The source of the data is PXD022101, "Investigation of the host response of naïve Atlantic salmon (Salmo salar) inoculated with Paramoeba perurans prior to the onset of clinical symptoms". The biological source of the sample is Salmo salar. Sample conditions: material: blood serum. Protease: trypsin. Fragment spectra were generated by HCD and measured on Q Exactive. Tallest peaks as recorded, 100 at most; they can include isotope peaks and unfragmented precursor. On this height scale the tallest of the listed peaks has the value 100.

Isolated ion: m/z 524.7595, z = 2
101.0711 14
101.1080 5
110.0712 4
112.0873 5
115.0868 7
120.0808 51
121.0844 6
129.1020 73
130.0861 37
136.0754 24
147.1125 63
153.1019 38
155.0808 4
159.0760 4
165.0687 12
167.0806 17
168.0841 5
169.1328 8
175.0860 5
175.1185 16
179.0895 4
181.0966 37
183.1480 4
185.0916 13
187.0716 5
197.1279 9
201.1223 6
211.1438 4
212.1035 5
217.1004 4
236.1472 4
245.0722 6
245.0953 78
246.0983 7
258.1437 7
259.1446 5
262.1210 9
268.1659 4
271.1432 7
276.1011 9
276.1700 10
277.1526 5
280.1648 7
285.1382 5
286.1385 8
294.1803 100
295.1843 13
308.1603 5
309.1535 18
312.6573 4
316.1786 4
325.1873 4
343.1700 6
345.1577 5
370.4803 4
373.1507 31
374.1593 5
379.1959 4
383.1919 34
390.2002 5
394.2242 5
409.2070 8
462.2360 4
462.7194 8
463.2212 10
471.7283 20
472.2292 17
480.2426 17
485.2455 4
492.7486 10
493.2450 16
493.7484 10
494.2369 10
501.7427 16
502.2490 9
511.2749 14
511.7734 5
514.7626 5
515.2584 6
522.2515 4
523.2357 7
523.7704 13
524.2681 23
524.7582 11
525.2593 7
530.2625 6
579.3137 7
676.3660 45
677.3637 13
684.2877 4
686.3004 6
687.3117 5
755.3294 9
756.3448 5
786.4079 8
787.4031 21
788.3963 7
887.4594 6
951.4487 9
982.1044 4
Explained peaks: 147.1125 -> y1+, 294.1803 -> y2+, 409.2070 -> y3+, 480.2426 -> y4+, 579.3137 -> y5+, 676.3660 -> y6+, 951.4487 -> y8+, 245.0953 -> b2+, 373.1507 -> b3+, 755.3294 -> b7+, 129.1020 -> y1-H2O+, 130.0861 -> y1-NH3+, 276.1700 -> y2-H2O+, 277.1526 -> y2-NH3+, 462.2360 -> y4-H2O+, 463.2212 -> y4-NH3+, 786.4079 -> y7-H2O+, 787.4031 -> y7-NH3+, 887.4594 -> y8-CH4SO+, 181.0966 -> b2-CH4SO+, 309.1535 -> b3-CH4SO+, 217.1004 -> a2+, 345.1577 -> a3+, 524.7582 -> p++, 159.0760 -> int(AD-CO), 169.1328 -> int(PV-CO), 187.0716 -> int(AD), 197.1279 -> int(PV), 268.1659 -> int(PVA), 276.1011 -> int(M[Oxidation]Q), 286.1385 -> int(VAD), 325.1873 -> int(QPV), 383.1919 -> int(PVAD), 530.2625 -> int(PVADF), 101.0711 -> immonium Q, 101.1080 -> immonium K, 120.0808 -> immonium F, 121.0844 -> immonium F isotope, 246.0983 -> b2+ isotope, 295.1843 -> y2+ isotope, 525.2593 -> p++ isotope, 677.3637 -> y6+ isotope
Best match: PM[Oxidation]QPVADFK (95%)
Modified residues: oxidation on M2
Formula: C47H73N11O14S
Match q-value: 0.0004
Neutral mass: 1047.504 Da
Stretches of unproven order: none